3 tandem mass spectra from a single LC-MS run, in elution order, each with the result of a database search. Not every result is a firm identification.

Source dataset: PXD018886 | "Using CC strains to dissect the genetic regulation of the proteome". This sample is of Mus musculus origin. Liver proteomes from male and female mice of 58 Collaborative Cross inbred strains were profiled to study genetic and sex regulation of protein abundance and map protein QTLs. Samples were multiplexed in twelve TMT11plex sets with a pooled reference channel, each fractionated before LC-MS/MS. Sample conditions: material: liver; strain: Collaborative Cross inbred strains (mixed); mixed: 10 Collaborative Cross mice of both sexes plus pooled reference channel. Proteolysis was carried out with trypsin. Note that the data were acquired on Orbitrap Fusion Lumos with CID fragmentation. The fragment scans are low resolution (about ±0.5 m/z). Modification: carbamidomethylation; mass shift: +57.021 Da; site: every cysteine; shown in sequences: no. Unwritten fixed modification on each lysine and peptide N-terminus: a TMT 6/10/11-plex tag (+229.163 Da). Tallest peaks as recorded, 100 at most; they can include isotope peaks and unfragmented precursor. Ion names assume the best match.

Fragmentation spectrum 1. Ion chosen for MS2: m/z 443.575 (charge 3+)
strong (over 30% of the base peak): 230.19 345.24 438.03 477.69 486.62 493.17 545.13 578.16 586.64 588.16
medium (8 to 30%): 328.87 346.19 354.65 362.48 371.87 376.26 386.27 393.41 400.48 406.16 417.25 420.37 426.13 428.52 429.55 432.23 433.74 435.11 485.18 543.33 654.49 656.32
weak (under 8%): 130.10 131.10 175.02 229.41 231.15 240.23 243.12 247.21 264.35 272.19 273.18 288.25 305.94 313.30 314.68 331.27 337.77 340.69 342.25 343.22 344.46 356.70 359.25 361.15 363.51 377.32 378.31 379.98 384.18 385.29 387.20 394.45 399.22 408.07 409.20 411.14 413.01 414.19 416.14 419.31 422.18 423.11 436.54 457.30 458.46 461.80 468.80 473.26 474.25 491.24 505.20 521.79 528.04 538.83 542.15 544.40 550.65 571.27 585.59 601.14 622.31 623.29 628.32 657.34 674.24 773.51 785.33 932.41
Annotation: nothing assigned
Peptide: no reliable match

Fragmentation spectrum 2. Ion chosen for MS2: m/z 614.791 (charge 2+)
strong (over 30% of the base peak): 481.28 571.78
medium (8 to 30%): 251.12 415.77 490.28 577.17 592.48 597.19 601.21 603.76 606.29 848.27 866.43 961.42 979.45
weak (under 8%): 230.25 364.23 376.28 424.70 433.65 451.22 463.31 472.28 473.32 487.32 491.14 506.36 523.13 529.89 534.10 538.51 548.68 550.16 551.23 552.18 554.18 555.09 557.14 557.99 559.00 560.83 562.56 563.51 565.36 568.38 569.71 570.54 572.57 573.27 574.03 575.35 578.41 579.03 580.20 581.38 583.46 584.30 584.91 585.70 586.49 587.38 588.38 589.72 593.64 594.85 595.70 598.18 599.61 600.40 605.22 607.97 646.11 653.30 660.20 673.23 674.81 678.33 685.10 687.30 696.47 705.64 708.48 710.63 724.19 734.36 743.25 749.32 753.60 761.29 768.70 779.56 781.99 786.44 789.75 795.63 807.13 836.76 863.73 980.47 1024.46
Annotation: nothing assigned
Peptide: unidentified

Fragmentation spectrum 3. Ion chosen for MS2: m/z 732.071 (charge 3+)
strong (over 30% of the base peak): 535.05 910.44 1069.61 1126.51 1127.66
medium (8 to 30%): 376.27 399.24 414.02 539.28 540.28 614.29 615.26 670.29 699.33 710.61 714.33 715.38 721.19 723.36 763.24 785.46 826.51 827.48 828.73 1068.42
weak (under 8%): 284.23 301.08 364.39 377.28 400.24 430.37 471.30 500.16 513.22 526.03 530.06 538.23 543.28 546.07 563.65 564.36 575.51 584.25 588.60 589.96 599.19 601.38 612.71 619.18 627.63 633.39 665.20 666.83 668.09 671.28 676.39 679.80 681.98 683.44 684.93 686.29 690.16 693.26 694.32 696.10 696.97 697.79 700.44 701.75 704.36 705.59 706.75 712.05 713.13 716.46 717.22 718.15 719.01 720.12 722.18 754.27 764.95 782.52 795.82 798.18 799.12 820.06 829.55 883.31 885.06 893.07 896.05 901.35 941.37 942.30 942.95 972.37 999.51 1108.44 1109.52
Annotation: nothing assigned
Peptide: no peptide assigned